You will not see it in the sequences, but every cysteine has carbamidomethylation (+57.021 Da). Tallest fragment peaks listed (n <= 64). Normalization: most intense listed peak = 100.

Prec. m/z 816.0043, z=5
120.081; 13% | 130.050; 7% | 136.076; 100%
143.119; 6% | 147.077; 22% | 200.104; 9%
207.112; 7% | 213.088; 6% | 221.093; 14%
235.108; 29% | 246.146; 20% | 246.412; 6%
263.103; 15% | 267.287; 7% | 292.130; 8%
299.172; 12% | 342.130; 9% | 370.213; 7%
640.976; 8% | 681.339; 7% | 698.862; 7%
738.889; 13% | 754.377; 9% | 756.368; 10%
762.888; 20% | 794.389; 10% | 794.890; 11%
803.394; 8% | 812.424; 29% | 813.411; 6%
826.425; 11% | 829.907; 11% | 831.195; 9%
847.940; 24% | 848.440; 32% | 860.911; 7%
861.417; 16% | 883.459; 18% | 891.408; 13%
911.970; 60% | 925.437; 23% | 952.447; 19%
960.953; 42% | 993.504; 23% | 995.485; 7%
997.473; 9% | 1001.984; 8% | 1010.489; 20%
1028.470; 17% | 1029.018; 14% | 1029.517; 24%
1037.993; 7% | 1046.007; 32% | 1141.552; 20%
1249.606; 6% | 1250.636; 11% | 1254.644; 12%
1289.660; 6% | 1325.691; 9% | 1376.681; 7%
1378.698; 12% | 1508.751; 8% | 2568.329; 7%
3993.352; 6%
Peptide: DFFN[Deamidated]GKELNKSINPDEAVAYGAAVQAAILHGDKSEEVQ
Estimated probability: 90%
Molecular formula: C179H275N47O62; Monoisotopic mass: 4074.9811 Da; Precursor error: +1.0 ppm; Backbone bonds with an ion: 21 of 37; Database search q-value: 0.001; Residues whose order the peaks leave open: D1-F2, F3-L8, N9-N13, G31-E36
Labelled peaks: 147.077 y1; 246.146 y2; 891.408 y8; 1028.470 y9; 1141.552 y10; 1254.644 y11; 698.862 y13^2; 762.888 y14^2; 812.424 y15^2; 847.940 y16^2; 883.459 y17^2; 911.970 y18^2; 993.504 y19^2; 1029.018 y20^2; 263.103 b2; 952.447 b8; 1508.751 b13; 803.394 b14^2; 860.911 b15^2; 925.437 b16^2; 960.953 b17^2; 640.976 b17^3; 1010.489 b18^2; 1046.007 b19^2; 130.050 y1-17; 1378.698 y13-18; 754.377 y14-17^2; 1376.681 b12-18; 794.389 b14-18^2; 794.890 b14-17^2; 1001.984 b18-17^2; 235.108 a2; 200.104 internal QA; 213.088 internal PD; 221.093 internal YG; 292.130 internal AYG; 299.172 internal AVQ; 342.130 internal PDE; 370.213 internal AAVQ; 120.081 immonium F; 136.076 immonium Y; 848.440 y16^2+i; 1029.517 y20^2+i

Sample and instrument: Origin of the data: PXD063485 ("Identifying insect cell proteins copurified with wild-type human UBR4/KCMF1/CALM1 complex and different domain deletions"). Organism(s): Trichoplusia ni. Protein cleavage by Asp-N. For these measurements the instrument was Orbitrap Exploris 480 and fragmentation was done by HCD.